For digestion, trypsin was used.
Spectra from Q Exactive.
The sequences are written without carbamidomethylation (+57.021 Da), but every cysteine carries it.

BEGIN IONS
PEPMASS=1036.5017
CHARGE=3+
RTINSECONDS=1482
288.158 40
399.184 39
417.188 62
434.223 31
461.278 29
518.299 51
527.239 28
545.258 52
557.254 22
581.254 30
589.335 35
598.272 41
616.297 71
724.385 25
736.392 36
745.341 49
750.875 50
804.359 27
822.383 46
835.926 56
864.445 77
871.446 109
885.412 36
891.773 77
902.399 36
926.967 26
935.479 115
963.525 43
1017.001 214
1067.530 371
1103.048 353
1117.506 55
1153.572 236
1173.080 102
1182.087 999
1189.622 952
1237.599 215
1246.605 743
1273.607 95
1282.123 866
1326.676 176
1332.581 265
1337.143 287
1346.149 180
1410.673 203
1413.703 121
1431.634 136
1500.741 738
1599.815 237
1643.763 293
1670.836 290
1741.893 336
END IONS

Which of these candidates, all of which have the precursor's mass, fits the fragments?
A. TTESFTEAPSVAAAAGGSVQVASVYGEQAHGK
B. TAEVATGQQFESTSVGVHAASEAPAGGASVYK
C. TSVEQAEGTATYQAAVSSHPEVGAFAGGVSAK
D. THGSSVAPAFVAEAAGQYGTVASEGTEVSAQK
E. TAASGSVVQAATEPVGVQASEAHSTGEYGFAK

C, i.e. TSVEQAEGTATYQAAVSSHPEVGAFAGGVSAK.

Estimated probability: 99%
Peak labels: b3 288.158; b4-H2O 399.184; y5 461.278; y6 518.299; b5-H2O 527.239; b5 545.258; y7 589.335; b6-H2O 598.272; b6 616.297; y8 736.392; b7 745.341; y16²⁺ 750.875; y18²⁺ 835.926; y10 864.445; y19²⁺ 871.446; y20-NH3²⁺ 926.967; y20²⁺ 935.479; y11 963.525; y21²⁺ 1017.001; y22²⁺ 1067.530; y23²⁺ 1103.048; y24²⁺ 1153.572; y25-H2O²⁺ 1173.080; y25²⁺ 1182.087; y13 1189.622; y26-H2O²⁺ 1237.599; y26²⁺ 1246.605; y27-NH3²⁺ 1273.607; y27²⁺ 1282.123; y14 1326.676; y28-H2O²⁺ 1337.143; y28²⁺ 1346.149; y29²⁺ 1410.673; y15 1413.703; y16 1500.741; y17 1599.815; y18 1670.836; y19 1741.893